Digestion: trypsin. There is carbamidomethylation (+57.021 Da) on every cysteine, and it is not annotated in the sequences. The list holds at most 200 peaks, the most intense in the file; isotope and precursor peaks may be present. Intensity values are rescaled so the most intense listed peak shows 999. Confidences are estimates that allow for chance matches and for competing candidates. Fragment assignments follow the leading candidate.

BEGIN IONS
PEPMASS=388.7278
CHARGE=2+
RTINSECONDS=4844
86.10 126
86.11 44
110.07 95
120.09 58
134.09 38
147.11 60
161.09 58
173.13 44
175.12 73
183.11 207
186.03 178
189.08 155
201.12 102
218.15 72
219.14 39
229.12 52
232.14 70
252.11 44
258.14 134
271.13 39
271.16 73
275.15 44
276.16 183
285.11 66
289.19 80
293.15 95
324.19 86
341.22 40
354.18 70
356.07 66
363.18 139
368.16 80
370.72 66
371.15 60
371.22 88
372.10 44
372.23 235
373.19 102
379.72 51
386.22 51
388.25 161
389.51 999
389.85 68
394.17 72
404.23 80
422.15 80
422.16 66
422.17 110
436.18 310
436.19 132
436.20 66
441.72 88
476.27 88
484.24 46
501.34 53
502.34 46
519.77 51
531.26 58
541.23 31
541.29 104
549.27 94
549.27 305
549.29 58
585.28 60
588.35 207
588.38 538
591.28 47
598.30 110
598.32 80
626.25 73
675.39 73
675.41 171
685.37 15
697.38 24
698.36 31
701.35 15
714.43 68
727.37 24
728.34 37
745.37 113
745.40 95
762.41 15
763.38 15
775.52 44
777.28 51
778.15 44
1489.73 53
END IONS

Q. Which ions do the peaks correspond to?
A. 147.11 -> y1, 218.15 -> y2, 289.19 -> y3, 501.34 -> y5, 588.38 -> y6, 675.41 -> y7, 189.08 -> b2, 201.12 -> y2-NH3, 541.29 -> b6-H2O, 161.09 -> a2, 86.10 -> immonium L/I

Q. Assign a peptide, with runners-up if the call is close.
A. TSSLVAAK
ID confidence: 0.98

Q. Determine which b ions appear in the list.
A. b2.

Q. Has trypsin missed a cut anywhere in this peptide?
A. Missed cleavages: none.

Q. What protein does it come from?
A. Flagellar hook protein FlgE (flgE, P50610, Helicobacter pylori), residues 292 to 299.

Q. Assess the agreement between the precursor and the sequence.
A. Referenced to the computed m/z of 388.7293, the error is -3.8 ppm.